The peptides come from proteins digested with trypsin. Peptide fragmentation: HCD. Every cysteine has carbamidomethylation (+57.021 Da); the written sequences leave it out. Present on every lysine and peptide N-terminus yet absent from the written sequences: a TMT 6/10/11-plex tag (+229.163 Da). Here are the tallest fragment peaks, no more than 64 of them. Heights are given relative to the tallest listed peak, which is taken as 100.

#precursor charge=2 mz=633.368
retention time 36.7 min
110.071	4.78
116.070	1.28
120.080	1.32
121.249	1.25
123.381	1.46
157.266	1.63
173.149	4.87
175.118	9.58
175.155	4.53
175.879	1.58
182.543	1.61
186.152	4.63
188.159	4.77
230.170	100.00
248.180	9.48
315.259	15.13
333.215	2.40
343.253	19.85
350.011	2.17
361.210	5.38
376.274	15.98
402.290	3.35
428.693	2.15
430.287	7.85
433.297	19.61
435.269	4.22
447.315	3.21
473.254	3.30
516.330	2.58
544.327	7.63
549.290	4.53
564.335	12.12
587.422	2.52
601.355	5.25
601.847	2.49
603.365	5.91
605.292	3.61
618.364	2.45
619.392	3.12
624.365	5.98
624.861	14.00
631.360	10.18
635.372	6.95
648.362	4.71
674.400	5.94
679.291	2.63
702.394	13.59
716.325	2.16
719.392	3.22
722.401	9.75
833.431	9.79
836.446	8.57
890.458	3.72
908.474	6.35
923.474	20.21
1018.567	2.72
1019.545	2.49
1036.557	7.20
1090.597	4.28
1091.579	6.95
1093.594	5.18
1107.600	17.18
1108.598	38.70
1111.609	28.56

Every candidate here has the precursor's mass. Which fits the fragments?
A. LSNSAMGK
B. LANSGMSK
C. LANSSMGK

Final answer: A, LSNSAMGK. Count the b and y ions that match: 14 for A, 4 for B and 8 for C.

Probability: 99%
Annotation: 230.170 cleaved tag, 315.259 a1, 343.253 b1, 376.274 y1, 402.290 a2, 430.287 b2, 433.297 y2, 516.330 a3, 544.327 b3, 564.335 y3, 603.365 a4, 624.365 p-H2O 2+, 631.360 b4, 635.372 y4, 674.400 a5, 702.394 b5, 722.401 y5, 833.431 b6, 836.446 y6, 890.458 b7, 923.474 y7